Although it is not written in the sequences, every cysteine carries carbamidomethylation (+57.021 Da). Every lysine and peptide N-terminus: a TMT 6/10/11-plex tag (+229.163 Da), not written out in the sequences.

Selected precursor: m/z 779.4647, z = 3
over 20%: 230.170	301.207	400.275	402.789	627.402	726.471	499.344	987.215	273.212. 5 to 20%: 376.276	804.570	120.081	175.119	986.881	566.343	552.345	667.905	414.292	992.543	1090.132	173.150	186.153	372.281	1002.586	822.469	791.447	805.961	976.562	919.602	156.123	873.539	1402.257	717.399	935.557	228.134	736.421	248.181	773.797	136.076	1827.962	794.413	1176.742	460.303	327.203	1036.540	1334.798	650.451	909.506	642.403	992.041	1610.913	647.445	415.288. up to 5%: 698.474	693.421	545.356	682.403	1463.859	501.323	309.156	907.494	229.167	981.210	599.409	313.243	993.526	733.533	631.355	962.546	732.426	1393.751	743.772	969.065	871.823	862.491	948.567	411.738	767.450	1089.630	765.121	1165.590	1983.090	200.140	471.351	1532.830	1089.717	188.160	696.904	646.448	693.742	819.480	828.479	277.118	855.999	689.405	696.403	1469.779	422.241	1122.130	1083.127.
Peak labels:
376.276	y1+
733.533	y2+
804.570	y3+
402.789	y3++
919.602	y4+
460.303	y4++
545.356	y6++
1176.742	y7+
1334.798	y9+
667.905	y9++
1463.859	y10+
732.426	y10++
1610.913	y11+
805.961	y11++
969.065	y14++
301.207	b1+
400.275	b2+
499.344	b3+
627.402	b4+
726.471	b5+
873.539	b6+
1002.586	b7+
273.212	a1+
372.281	a2+
471.351	a3+
599.409	a4+
698.474	a5+
200.140	internal-VQ-CO
228.134	internal-VQ
277.118	internal-FE
327.203	internal-VVQ
120.081	immonium F
230.170	whole tag
Putative peptide: AVVQVFEGTSGIDAKK
Assignment confidence: 0.99
PTMs: only the fixed ones
Calculated monoisotopic mass: 2335.3720 Da
Precursor mass error: +0.1 ppm
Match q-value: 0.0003
Protein match: V-type proton ATPase subunit B, brain isoform (ATP6V1B2, P21281)
Location: 94-109
Protein's organism: Homo sapiens
Measured neutral mass: 2335.372 Da
Order taken from the database: G8-T9, G11-I12

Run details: Organism of origin: Homo sapiens. Recorded for this sample: material: lung tissue; clinical group: never-smoker lung adenocarcinoma without EGFR or ALK alteration; extract: tryptic peptides, high-pH reversed-phase fraction, global proteome; fraction: 14. Proteolytic enzyme: trypsin. Spectra were recorded on Q Exactive using HCD fragmentation.